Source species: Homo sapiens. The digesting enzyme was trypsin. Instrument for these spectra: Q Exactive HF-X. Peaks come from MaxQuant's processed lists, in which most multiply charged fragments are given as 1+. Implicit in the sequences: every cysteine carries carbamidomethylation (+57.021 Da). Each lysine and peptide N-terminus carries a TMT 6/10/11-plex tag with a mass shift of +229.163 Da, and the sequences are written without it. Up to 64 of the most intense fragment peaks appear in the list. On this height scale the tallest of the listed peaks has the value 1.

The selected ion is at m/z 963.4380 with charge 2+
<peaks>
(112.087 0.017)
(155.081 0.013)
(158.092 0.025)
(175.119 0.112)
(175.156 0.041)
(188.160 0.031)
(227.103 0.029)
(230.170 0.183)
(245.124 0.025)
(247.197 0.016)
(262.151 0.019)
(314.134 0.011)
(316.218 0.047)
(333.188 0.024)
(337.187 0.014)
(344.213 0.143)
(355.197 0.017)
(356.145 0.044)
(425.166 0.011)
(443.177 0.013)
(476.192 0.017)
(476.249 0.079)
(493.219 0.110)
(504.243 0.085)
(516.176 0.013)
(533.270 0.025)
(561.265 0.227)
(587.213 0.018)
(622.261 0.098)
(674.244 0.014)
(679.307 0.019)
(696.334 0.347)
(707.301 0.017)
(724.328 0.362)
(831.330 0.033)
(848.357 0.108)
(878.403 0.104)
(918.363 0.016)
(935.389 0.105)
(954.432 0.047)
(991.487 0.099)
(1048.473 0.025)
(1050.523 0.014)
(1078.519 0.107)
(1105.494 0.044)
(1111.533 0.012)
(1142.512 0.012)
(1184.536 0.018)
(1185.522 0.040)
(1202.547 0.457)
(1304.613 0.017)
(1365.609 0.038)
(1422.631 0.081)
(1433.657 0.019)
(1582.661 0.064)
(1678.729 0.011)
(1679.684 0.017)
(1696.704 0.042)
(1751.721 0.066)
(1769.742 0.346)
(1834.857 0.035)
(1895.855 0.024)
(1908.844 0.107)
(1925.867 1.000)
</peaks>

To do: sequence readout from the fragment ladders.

With a charge of 2+, the precursor at m/z 963.4380 amounts to 1924.861 Da as a neutral molecule.

Starting from water plus a proton (19.018), the y series reads from the C-terminus:
y1 175.119: +156.101 = R
y2 262.151: +87.032 = S
y3 333.188: +71.037 = A
y4 493.219: +160.031 = C(+57.02)
y5 622.261: +129.042 = E
y7 848.357: +226.096 = a gap that may be E + P (this step gives no order)
y8 935.389: +87.032 = S
y9 1048.473: +113.084 = L/I
y10 1105.494: +57.021 = G
y11 1202.547: +97.053 = P
y12 1365.609: +163.062 = Y
y13 1422.631: +57.022 = G
y14 1582.661: +160.030 = C(+57.02)
Spacing between the final y ion and MH+: 343.21 = N with the terminal +229.16

b ions: N-terminus first, starting mass one proton (1.007):
b1 344.213: +343.206 = N with the terminal +229.16
b2 504.243: +160.030 = C(+57.02)
b3 561.265: +57.022 = G
b4 724.328: +163.063 = Y
b6 878.403: +154.075 = a gap that may be G + P (this step gives no order)
b7 991.487: +113.084 = L/I
b8 1078.519: +87.032 = S
b10 1304.613: +226.094 = a gap that may be E + P (this step gives no order)
b11 1433.657: +129.044 = E

These steps get as far as NCGYPGLS[226.094 Da]ECASR, leaving the gaps open. L is written for L/I.

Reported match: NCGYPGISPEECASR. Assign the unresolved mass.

PE weighs 226.095, for the gap of 226.094.
Peptide mass: 1924.861 Da (calculated).

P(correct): 99%
Identified fragments:
1925.867  p
1202.547  y11
724.328  b4
696.334  a4
561.265  b3
230.170  intact tag
344.213  b1
175.119  y1
493.219  y4
848.357  y7
1078.519  b8
935.389  y8
878.403  b6
991.487  b7
622.261  y5
504.243  b2
1422.631  y13
476.249  a2
1582.661  y14
954.432  p-H2O^2+
316.218  a1
1105.494  y10
356.145  internal PEE
1185.522  y11-NH3
1365.609  y12
831.330  y7-NH3
227.103  internal PE
245.124  y2-NH3
1048.473  y9
158.092  y1-NH3
533.270  a3
333.188  y3
262.151  y2
1433.657  b11
587.213  internal PEECA
1184.536  y11-H2O
476.192  y4-NH3
112.087  imm. R-NH3
1304.613  b10
707.301  b4-NH3
355.197  internal PGIS
918.363  y8-NH3
1050.523  a8
674.244  internal PEECAS
516.176  internal PEEC
155.081  internal PG
443.177  internal SPEE
314.134  internal SPE